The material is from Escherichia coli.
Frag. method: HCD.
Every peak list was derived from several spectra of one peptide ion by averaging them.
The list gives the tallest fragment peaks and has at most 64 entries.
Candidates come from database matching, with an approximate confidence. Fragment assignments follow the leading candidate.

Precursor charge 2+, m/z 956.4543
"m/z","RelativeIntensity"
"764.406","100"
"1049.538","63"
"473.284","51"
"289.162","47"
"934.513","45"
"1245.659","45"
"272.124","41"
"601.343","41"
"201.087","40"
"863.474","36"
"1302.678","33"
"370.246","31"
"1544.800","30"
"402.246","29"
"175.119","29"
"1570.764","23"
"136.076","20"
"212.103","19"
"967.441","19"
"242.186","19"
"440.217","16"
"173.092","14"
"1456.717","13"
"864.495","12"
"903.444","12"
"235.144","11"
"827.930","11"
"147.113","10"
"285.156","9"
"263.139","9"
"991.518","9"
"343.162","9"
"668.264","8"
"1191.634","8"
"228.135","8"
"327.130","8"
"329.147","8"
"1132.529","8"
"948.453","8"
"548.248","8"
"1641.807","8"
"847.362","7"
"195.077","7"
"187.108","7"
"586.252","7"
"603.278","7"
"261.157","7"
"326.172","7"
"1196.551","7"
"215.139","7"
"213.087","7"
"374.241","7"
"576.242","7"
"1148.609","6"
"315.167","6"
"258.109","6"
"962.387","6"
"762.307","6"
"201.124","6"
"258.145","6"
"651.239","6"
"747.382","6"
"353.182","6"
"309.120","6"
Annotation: 147.113: y1+ +K, 967.441: y8+, 548.248: y9++ +Q, 1196.551: y10+ +T, 212.103: b2+ +NP, 327.130: b3+ +D, 440.217: b4+ +L, 603.278: b5+ +Y, 903.444: y8-CH4SO+, 195.077: b2-NH3+, 309.120: b3-H2O+, 586.252: b5-NH3+, 1570.764: b14-CH4SO+, 136.076: Imm-Y
Best hit: NPDLYLTQPSLM[+15.9949]NMMK, 0.35; else NPDLYLTQPSLMNM[+15.9949]MK, 0.30; else NPDLYLTQPSLMNMM[+15.9949]K, 0.25
Localization is not certain.
Organism: Escherichia coli